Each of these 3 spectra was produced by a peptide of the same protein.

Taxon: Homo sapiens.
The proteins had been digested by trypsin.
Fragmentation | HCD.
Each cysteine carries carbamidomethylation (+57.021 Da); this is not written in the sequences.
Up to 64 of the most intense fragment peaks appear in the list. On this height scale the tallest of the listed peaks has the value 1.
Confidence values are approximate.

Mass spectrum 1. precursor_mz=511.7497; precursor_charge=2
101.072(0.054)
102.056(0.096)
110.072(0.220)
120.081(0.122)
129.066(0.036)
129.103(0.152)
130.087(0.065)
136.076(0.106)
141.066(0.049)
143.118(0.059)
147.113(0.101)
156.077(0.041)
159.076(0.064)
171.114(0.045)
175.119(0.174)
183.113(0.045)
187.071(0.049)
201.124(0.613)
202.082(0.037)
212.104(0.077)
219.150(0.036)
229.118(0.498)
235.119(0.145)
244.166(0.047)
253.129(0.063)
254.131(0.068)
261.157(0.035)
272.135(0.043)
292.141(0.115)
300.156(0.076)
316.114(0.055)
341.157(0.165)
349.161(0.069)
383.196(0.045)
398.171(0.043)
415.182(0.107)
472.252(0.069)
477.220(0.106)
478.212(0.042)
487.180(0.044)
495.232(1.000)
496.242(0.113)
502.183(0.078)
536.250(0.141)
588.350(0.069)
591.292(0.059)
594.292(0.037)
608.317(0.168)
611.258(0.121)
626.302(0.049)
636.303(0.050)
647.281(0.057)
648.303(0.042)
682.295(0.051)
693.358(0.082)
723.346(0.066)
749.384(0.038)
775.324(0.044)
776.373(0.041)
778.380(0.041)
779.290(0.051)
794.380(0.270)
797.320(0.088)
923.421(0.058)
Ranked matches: {"VEADIPGHGQ": 0.99}
Peak annotations: 101.072: immonium Q; 102.056: immonium E; 110.072: immonium H; 129.066: y1-H2O; 187.071: y2-NH3; 201.124: a2; 229.118: b2; 292.141: int PGH; 300.156: b3; 316.114: int EAD; 341.157: y3; 349.161: int PGHG; 383.196: int DIPG; 415.182: b4; 495.232: y5; 591.292: y6-NH3; 608.317: y6; 723.346: y7; 776.373: y8-H2O; 794.380: y8; 923.421: y9

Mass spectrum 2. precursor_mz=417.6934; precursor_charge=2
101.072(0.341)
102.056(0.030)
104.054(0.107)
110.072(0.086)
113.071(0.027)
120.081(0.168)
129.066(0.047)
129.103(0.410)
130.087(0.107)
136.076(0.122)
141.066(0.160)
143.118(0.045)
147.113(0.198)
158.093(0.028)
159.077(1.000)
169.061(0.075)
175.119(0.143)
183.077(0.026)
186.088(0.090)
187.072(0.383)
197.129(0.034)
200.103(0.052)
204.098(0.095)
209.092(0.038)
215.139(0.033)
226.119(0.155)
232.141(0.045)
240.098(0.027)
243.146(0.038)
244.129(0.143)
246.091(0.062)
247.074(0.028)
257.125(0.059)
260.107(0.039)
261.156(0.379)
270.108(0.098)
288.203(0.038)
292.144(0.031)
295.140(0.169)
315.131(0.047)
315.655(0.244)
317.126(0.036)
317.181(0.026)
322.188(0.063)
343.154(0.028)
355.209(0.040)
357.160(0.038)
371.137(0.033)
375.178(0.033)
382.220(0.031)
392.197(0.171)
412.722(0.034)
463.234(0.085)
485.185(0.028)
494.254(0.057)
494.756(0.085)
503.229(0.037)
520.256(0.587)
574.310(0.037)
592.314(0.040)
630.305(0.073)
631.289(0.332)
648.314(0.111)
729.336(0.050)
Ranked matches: {"DAQGAMNK": 0.99}
Peak annotations: 101.072: immonium Q; 104.054: immonium M; 129.066: int GA; 129.103: y1-H2O; 130.087: y1-NH3; 147.113: y1; 158.093: int QG-CO; 159.077: a2; 169.061: b2-H2O; 186.088: int QG; 187.072: b2; 200.103: int AQ; 243.146: y2-H2O; 244.129: y2-NH3; 246.091: int MN; 257.125: int AQG; 260.107: int GAM; 261.156: y2; 315.131: b3; 317.126: int AMN; 392.197: y3; 463.234: y4; 503.229: y5-NH3; 520.256: y5; 631.289: y6-NH3; 648.314: y6

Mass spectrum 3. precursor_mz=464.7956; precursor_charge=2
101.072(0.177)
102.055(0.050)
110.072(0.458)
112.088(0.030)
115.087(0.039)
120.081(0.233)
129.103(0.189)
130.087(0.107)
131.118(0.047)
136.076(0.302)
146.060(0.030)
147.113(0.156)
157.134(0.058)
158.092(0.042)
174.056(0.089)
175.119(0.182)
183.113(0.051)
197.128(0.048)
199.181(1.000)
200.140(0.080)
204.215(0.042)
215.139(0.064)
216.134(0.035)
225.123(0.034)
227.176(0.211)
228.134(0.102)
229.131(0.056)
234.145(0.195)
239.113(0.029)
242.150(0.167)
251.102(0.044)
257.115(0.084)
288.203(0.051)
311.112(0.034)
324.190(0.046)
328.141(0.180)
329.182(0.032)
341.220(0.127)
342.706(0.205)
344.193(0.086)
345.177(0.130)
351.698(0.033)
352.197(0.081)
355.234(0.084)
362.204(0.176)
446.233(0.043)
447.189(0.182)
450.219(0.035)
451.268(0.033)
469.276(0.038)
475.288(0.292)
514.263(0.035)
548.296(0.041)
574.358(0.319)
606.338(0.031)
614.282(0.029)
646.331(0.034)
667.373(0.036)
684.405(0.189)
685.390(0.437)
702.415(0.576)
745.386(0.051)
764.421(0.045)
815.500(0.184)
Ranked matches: {"IIQVLQSK": 0.99}
Peak annotations: 101.072: immonium Q; 129.103: y1-H2O; 130.087: y1-NH3; 147.113: y1; 199.181: a2; 200.140: int QV-CO; 216.134: y2-H2O; 227.176: b2; 228.134: int QV; 234.145: y2; 242.150: int IQ; 329.182: int LQS; 341.220: int IQV; 342.706: y6-H2O++; 344.193: y3-H2O; 345.177: y3-NH3; 355.234: b3; 362.204: y3; 469.276: int QVLQ; 475.288: y4; 574.358: y5; 684.405: y6-H2O; 685.390: y6-NH3; 702.415: y6; 815.500: y7

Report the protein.
Myoglobin (MB, P02144).

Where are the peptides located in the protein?
VEADIPGHGQ (18-27), IIQVLQSK (112-119), DAQGAMNK (127-134).

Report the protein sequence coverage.
17% of the protein: 26 of 154 residues.